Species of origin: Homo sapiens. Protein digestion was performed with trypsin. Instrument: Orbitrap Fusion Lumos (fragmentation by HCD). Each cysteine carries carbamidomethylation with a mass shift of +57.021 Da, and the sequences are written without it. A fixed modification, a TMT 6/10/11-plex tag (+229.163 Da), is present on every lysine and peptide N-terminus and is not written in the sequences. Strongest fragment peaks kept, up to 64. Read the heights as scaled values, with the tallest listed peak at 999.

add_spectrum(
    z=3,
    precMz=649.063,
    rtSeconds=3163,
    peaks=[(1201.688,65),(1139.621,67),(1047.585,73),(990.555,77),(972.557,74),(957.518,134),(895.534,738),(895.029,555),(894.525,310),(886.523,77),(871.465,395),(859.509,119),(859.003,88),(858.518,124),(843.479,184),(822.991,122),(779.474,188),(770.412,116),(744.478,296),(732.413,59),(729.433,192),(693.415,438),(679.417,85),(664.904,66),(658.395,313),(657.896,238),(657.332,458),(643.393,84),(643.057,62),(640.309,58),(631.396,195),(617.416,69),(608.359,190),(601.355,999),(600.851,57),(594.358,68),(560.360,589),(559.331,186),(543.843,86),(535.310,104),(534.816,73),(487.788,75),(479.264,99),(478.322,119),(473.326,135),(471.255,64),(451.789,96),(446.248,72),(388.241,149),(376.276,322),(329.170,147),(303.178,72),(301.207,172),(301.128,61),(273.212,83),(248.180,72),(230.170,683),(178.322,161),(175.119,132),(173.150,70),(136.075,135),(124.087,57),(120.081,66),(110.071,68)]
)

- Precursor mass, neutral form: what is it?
  1944.167 Da = 3 × (m/z − 1.00728).

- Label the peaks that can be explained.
  cleaved tag = 230.170, a1 = 273.212, b1 = 301.207, y1 = 376.276, b2 = 388.241, b5 2+ = 478.322, b6 2+ = 543.843, y3 = 560.360, b7 2+ = 601.355, y4 = 631.396, precursor-H2O 3+ = 643.057, precursor-NH3 3+ = 643.393, b8 2+ = 657.896, b8 2+ iso1 = 658.395, b9 2+ = 693.415, y5 = 744.478, y10 2+ = 779.474, y11 2+ = 822.991, y6 = 859.509, y7 = 990.555, b7 = 1201.688

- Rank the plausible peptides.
  1. ASPIKMDLAPSK (prob. 99%)